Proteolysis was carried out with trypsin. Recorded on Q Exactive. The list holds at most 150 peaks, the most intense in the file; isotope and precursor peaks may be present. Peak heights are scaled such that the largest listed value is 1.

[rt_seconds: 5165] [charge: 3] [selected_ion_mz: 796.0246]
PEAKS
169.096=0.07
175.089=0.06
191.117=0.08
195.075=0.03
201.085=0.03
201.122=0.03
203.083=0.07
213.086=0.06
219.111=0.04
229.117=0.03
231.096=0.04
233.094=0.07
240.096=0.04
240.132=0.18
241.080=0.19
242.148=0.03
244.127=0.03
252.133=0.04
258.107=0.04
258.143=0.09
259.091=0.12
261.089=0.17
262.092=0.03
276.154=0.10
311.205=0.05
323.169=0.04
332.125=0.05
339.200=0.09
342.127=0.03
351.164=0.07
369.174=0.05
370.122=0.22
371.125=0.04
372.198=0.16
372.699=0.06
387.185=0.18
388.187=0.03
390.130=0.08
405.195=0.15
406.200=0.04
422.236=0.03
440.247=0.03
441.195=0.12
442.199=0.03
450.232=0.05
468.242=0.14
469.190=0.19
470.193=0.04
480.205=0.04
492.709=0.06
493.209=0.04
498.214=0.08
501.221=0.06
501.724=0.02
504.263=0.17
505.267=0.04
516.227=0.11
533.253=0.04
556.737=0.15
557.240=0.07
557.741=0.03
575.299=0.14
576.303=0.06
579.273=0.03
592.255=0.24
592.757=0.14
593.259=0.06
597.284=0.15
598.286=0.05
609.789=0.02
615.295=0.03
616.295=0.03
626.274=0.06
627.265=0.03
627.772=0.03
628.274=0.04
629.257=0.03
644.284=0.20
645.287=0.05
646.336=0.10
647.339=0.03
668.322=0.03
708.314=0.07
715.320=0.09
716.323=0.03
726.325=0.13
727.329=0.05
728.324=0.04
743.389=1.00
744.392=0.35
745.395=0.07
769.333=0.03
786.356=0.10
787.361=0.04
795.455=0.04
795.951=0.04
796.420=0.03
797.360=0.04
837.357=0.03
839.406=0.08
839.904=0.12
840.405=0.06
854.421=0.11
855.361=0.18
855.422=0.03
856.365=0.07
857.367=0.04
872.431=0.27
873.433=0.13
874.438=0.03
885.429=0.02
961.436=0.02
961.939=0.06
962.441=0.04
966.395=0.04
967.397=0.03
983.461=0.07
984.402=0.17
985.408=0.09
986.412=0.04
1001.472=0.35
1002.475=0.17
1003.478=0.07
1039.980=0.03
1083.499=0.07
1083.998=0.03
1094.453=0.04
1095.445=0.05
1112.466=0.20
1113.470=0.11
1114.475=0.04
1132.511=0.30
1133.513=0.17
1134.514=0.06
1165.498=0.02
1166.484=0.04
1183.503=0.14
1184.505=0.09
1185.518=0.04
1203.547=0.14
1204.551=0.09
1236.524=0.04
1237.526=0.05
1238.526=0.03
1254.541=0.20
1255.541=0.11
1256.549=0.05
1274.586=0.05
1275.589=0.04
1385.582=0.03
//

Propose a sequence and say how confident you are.
[-17.0265]-QEEVKEEEQAAMEEPAAVEEK
Conf.: 0.99

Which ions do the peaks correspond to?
[(169.096, "internal-PA"), (175.089, "internal-AM-CO"), (201.122, "internal-EV-CO"), (203.083, "internal-AM"), (213.086, "a2"), (229.117, "internal-EV"), (231.096, "internal-EE-CO"), (233.094, "internal-ME-CO"), (240.096, "internal-EQ-H2O"), (240.132, "internal-PAA"), (241.080, "b2"), (242.148, "internal-AAV"), (258.107, "internal-EQ"), (258.143, "y2-H2O"), (259.091, "internal-EE"), (261.089, "internal-ME"), (262.092, "internal-ME isotope"), (276.154, "y2"), (332.125, "internal-AME"), (339.200, "internal-PAAV"), (342.127, "a3"), (369.174, "internal-EPAA"), (370.122, "b3"), (371.125, "b3 isotope"), (372.198, "y7(2+)"), (372.699, "y7(2+) isotope"), (387.185, "y3-H2O"), (388.187, "y3-H2O isotope"), (390.130, "internal-MEE"), (405.195, "y3"), (406.200, "y3 isotope"), (441.195, "a4"), (442.199, "a4 isotope"), (468.242, "internal-PAAVE"), (469.190, "b4"), (470.193, "b4 isotope"), (492.709, "b8(2+)"), (493.209, "b8(2+) isotope"), (504.263, "y4"), (505.267, "y4 isotope"), (516.227, "internal-KEEE"), (556.737, "b9(2+)"), (557.240, "b9(2+) isotope"), (557.741, "b9(2+) 2nd isotope"), (575.299, "y5"), (576.303, "y5 isotope"), (579.273, "b5-H2O"), (592.255, "b10(2+)"), (592.757, "b10(2+) isotope"), (593.259, "b10(2+) 2nd isotope"), (597.284, "b5"), (598.286, "b5 isotope"), (627.772, "b11(2+)"), (628.274, "b11(2+) isotope"), (646.336, "y6"), (647.339, "y6 isotope"), (708.314, "b6-H2O"), (726.325, "b6"), (727.329, "b6 isotope"), (743.389, "y7"), (744.392, "y7 isotope"), (745.395, "y7 2nd isotope"), (837.357, "b7-H2O"), (854.421, "y8-H2O"), (855.361, "b7"), (855.422, "y8-H2O isotope"), (856.365, "b7 isotope"), (857.367, "b7 2nd isotope"), (872.431, "y8"), (873.433, "y8 isotope"), (874.438, "y8 2nd isotope"), (966.395, "b8-H2O"), (967.397, "b8-H2O isotope"), (983.461, "y9-H2O"), (984.402, "b8"), (985.408, "b8 isotope"), (986.412, "b8 2nd isotope"), (1001.472, "y9"), (1002.475, "y9 isotope"), (1003.478, "y9 2nd isotope"), (1094.453, "b9-H2O"), (1095.445, "b9-NH3"), (1112.466, "b9"), (1113.470, "b9 isotope"), (1114.475, "b9 2nd isotope"), (1132.511, "y10"), (1133.513, "y10 isotope"), (1134.514, "y10 2nd isotope"), (1165.498, "b10-H2O"), (1166.484, "b10-NH3"), (1183.503, "b10"), (1184.505, "b10 isotope"), (1185.518, "b10 2nd isotope"), (1203.547, "y11"), (1204.551, "y11 isotope"), (1236.524, "b11-H2O"), (1237.526, "b11-H2O isotope"), (1238.526, "b11-H2O 2nd isotope"), (1254.541, "b11"), (1255.541, "b11 isotope"), (1256.549, "b11 2nd isotope"), (1274.586, "y12"), (1275.589, "y12 isotope"), (1385.582, "b12")]